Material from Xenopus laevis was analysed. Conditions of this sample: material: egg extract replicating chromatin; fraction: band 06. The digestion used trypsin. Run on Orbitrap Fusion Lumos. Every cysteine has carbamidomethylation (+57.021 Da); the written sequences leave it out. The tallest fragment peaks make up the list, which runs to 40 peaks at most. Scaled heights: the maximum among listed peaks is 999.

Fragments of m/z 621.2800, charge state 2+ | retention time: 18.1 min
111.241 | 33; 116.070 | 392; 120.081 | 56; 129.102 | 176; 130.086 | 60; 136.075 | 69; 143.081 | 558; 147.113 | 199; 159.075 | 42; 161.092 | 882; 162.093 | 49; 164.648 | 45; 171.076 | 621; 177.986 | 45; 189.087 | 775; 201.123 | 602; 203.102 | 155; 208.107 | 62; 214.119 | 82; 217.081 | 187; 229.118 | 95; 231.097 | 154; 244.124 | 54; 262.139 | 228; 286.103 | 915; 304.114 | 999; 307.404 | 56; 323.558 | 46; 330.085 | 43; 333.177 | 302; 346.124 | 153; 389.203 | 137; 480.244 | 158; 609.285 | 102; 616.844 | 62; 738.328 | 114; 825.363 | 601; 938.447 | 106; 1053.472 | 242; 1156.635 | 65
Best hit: STDISEEFADK, very strong
Elemental formula: C52H80N12O23
Theoretical neutral mass: 1240.5459 Da
Matched intensity: 78%
Bond coverage: 9 of 10
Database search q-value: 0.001
Observed mass: 1240.545 Da
Stretches of unproven order: S1-T2
Fragment annotation: {"120.081": "immonium F", "129.102": "y1-H2O", "130.086": "y1-NH3", "147.113": "y1", "161.092": "a2", "162.093": "a2 isotope", "171.076": "b2-H2O", "189.087": "b2", "201.123": "internal-IS", "217.081": "internal-TD", "229.118": "internal-DI", "262.139": "y2", "286.103": "b3-H2O", "304.114": "b3", "333.177": "y3", "346.124": "internal-SEE", "480.244": "y4", "609.285": "y5", "738.328": "y6", "825.363": "y7", "938.447": "y8", "1053.472": "y9"}